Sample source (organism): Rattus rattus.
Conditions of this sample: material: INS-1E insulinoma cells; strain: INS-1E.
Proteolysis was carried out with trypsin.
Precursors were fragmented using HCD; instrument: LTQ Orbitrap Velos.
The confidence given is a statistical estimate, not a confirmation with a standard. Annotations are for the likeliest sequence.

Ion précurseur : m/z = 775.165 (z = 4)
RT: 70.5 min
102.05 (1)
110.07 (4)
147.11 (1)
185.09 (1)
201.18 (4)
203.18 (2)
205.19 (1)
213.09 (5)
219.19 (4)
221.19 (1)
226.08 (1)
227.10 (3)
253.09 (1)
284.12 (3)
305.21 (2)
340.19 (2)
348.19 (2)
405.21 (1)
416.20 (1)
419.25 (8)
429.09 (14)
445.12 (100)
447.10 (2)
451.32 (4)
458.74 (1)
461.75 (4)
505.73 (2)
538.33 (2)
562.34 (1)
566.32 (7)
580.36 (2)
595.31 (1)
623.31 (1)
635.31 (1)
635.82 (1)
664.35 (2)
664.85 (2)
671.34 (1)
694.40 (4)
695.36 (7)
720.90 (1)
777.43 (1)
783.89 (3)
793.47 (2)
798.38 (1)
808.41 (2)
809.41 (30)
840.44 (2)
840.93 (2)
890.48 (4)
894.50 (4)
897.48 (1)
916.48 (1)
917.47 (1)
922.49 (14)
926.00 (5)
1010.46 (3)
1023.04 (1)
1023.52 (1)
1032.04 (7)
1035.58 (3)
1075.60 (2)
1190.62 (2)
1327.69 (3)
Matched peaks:
y1	451.32
y2	580.36
y3	694.40
y4	793.47
y7	1190.62
y8	1327.69
y8 2+	664.35
y10 2+	777.43
y12 2+	890.48
y13 2+	926.00
y15 2+	1032.04
b1	419.25
b2	566.32
b3	695.36
b4	809.41
b5	922.49
b6	1035.58
y15-NH3 2+	1023.52
a2	538.33
a5	894.50
PDA internal	284.12
PEL internal	340.19
immonium E	102.05
immonium H	110.07
cleaved tag	305.21
y8 2+ 13C	664.85
Best candidate: (itraq8)-NFENLIPDAPELIHDFLVNEK(itraq8) plus a sodium ion in place of a proton (+21.982 Da), site not determined, high
Source protein: Coatomer subunit beta (Copb1, P23514)
Precursor neutral mass: 3096.631 Da